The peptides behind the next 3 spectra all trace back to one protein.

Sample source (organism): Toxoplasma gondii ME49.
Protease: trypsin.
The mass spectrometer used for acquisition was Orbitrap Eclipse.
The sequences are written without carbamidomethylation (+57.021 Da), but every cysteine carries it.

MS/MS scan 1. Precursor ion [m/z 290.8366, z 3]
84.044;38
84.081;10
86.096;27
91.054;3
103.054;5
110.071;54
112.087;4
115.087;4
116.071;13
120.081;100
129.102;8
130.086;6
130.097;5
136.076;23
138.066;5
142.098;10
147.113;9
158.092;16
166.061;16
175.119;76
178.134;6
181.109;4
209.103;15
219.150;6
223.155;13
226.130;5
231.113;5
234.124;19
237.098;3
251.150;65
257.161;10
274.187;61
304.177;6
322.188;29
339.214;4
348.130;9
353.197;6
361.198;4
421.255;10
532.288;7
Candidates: {"LHAQFVR": 0.99}
Explained peaks:
84.044 → imm(Q-NH3)
86.096 → imm(L/I)
110.071 → imm(H)
112.087 → imm(R-NH3)
120.081 → imm(F)
158.092 → y1-NH3
175.119 → y1
181.109 → int(HA-CO)
209.103 → int(HA)
223.155 → a2
251.150 → b2
257.161 → y2-NH3
274.187 → y2
304.177 → b3-H2O
322.188 → b3
421.255 → y3
532.288 → y4-NH3

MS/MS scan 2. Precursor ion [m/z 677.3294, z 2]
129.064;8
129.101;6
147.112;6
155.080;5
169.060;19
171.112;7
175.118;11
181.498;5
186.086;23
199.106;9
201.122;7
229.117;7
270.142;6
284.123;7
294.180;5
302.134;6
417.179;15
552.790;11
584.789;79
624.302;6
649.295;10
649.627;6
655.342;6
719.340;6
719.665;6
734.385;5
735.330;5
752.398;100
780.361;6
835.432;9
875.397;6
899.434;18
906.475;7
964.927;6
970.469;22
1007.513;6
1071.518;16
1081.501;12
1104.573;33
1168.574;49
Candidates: {"GQPTAM(ox)PPTYFK": 0.99}
Explained peaks:
129.101 → y1-H2O
147.112 → y1
169.060 → b2-NH3
171.112 → int(PT-CO)
186.086 → b2
199.106 → int(PT)
270.142 → int(PTA)
294.180 → y2
417.179 → int(PTAM(ox))
552.790 → y10-CH4SO²⁺
584.789 → y10²⁺
655.342 → y5
734.385 → y6-H2O
752.398 → y6
835.432 → y7-CH4SO
899.434 → y7
906.475 → y8-CH4SO
970.469 → y8
1007.513 → y9-CH4SO
1071.518 → y9
1104.573 → y10-CH4SO
1168.574 → y10

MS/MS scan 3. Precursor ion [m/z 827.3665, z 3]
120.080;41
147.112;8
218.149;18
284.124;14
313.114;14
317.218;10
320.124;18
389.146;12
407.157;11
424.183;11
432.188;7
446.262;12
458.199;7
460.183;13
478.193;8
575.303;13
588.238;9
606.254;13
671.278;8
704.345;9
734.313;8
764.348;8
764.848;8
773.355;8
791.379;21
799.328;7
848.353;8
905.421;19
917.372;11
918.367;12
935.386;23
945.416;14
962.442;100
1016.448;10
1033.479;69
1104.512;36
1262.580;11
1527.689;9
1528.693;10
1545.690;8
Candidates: {"DGFSAGAQNSPADGTAAGNSEEEVAK": 0.99}
Explained peaks:
120.080 → imm(F)
147.112 → y1
218.149 → y2
284.124 → int(PAD)
317.218 → y3
320.124 → b3
389.146 → b4-H2O
407.157 → b4
446.262 → y4
460.183 → b5-H2O
478.193 → b5
575.303 → y5
588.238 → b7-H2O
606.254 → b7
704.345 → y6
734.313 → b8
764.348 → y16-H2O²⁺
764.848 → y16-NH3²⁺
773.355 → y16²⁺
791.379 → y7
848.353 → b9
905.421 → y8
917.372 → b10-H2O
918.367 → b10-NH3
935.386 → b10
945.416 → y9-NH3
962.442 → y9
1016.448 → y10-NH3
1033.479 → y10
1104.512 → y11
1262.580 → y13
1527.689 → y16-H2O
1528.693 → y16-H2O isotope
1545.690 → y16

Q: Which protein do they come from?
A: V-type proton ATPase subunit a (TGME49_232830, A0A125YQ93).

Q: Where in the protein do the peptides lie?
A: LHAQFVR (110-116), DGFSAGAQNSPADGTAAGNSEEEVAK (152-177), GQPTAMPPTYFK (411-422).

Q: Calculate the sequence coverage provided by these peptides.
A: Out of 909 residues, 45; that is 5%.